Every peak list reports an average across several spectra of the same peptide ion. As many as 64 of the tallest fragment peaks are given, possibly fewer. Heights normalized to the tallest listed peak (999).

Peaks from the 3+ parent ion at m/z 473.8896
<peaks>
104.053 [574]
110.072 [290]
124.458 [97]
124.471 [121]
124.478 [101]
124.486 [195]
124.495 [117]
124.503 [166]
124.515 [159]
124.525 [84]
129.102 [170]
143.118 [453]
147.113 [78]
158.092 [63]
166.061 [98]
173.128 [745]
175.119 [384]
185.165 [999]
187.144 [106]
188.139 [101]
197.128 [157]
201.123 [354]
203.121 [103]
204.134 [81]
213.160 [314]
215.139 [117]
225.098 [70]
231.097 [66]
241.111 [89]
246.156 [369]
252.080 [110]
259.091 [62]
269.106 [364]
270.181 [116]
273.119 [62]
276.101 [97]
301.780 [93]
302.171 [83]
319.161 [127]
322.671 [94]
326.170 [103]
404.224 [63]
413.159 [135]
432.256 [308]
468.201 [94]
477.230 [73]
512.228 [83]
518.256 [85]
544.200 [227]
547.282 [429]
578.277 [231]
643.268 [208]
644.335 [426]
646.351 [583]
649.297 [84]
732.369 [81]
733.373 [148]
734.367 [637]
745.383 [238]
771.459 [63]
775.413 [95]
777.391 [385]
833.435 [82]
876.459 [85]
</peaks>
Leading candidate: MHSGMVMVDREK
Conf.: 0.99
Share of listed intensity explained: 31% | Bonds covered: 8 of 11 | Taxon: Escherichia coli | Residues the ladder does not order: M1-H2, S3-G4, R10-E11
What each peak is: 104.053 (imm. M), 110.072 (imm. H), 129.102 (y1-H2O), 147.113 (y1), 241.111 (a2), 269.106 (b2), 276.101 (int SGM), 413.159 (b4), 432.256 (y3), 544.200 (b5), 547.282 (y4), 643.268 (b6), 646.351 (y5), 777.391 (y6), 876.459 (y7)

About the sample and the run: Sample species: Escherichia coli. Ion dissociation was performed by HCD.